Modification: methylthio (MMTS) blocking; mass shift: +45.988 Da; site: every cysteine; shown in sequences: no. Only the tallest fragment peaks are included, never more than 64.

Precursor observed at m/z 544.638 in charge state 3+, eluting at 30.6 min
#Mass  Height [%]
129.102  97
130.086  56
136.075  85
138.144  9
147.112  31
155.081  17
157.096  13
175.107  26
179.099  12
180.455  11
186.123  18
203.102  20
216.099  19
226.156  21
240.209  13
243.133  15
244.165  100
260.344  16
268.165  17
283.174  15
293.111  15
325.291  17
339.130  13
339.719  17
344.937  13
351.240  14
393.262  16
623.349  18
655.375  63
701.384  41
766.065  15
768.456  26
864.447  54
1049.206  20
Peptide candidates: {"TTGKPGIIYESQLPK": "strong, 90%"}
Calculated monoisotopic mass: 1630.8930 Da
Intensity explained: 76%
Cleavages seen: 6 of 14
From protein: LOW QUALITY PROTEIN: titin (LOC103524768, A0A3Q0IN52)
Taxon: Diaphorina citri
Neutral mass: 1630.892 Da
Order taken from the database: G3-I7, E10-L13
Annotated peaks:
m/z 129.102: y1-H2O
m/z 130.086: y1-NH3
m/z 136.075: immonium Y
m/z 147.112: y1
m/z 155.081: int. PG
m/z 175.107: a2
m/z 186.123: int. GK
m/z 203.102: b2
m/z 216.099: int. SQ
m/z 226.156: y2-H2O
m/z 244.165: y2
m/z 268.165: int. PGI
m/z 283.174: int. GKP
m/z 293.111: int. YE
m/z 655.375: b7
m/z 701.384: y6
m/z 768.456: b8
m/z 864.447: y7

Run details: The sample is from Diaphorina citri. Peptides were generated by digestion with trypsin. What were the spectra measured on? Q Exactive.